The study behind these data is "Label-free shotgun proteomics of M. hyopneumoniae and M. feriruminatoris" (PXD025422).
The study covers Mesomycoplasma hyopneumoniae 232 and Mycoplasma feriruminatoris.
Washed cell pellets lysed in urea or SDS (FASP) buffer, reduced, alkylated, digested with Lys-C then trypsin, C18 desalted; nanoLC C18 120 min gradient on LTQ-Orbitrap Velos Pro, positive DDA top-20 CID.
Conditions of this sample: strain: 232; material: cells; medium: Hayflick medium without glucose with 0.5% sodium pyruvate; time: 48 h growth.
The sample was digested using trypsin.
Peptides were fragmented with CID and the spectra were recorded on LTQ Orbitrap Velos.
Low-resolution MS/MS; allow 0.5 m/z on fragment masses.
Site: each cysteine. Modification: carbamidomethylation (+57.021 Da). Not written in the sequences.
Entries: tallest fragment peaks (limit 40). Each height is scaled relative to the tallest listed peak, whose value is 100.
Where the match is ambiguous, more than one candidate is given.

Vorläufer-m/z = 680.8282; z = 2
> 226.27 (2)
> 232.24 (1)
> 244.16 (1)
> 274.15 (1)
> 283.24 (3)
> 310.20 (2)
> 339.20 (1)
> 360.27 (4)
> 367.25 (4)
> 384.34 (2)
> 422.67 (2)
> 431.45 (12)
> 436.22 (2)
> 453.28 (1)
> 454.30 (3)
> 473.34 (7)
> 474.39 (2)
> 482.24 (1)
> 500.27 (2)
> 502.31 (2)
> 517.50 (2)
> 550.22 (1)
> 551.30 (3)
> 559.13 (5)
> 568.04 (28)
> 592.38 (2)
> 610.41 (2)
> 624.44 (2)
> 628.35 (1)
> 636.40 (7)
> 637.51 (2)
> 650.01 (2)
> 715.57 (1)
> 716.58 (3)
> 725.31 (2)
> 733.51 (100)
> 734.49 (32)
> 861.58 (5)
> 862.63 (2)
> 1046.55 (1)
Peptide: (-17.03)-QDTGDKPYLQGR
Confidence: almost certain, 99%
Not ruled out: none found
Monoisotopic mass: 1359.6419 Da
Precursor error: -0.0 ppm
Explained intensity: 80%
Bonds covered: 7 of 11
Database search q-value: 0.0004
Precursor neutral mass: 1359.642 Da
Identified fragments: 733.51 = y6 | 734.49 = y6+i | 568.04 = y10^2 | 431.45 = y7^2 | 473.34 = y4 | 636.40 = y5 | 861.58 = y7 | 360.27 = y3 | 716.58 = y6-NH3 | 610.41 = b6-H2O | 637.51 = y5+i | 862.63 = y7+i | 474.39 = y4+i | 232.24 = y2 | 628.35 = b6